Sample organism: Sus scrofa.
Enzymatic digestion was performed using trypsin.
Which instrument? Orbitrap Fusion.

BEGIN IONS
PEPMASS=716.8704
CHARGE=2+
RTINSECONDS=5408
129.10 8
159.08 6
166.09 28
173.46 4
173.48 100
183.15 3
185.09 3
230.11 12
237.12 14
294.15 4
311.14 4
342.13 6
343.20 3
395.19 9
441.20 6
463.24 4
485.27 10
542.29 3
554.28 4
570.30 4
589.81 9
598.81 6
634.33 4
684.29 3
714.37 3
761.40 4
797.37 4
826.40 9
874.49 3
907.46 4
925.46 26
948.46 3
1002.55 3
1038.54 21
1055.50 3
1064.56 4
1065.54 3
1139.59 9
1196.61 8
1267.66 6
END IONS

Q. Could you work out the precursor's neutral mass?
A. (m/z − 1.00728) × 2 = 1431.726 Da.

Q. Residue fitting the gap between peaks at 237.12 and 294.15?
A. Observed difference: 57.03. Matching residue: glycine (G). Residue mass: 57.02.

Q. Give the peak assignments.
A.
int. TG: 159.08
y1: 166.09
int. TGA: 230.11
y2: 237.12
y3: 294.15
int. DPE: 342.13
int. ITGA: 343.20
y4: 395.19
int. PEDV: 441.20
b9(2+): 463.24
b5: 485.27
int. PEDVI: 554.28
b11(2+): 570.30
b12-18(2+): 589.81
b12(2+): 598.81
b13(2+): 634.33
b8: 826.40
b9-18: 907.46
b9: 925.46
y9: 948.46
b10: 1038.54
b11: 1139.59
b12: 1196.61
b13: 1267.66

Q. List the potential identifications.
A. LKGADPEDVITGAF
Probability correct: 0.99
Next best: none close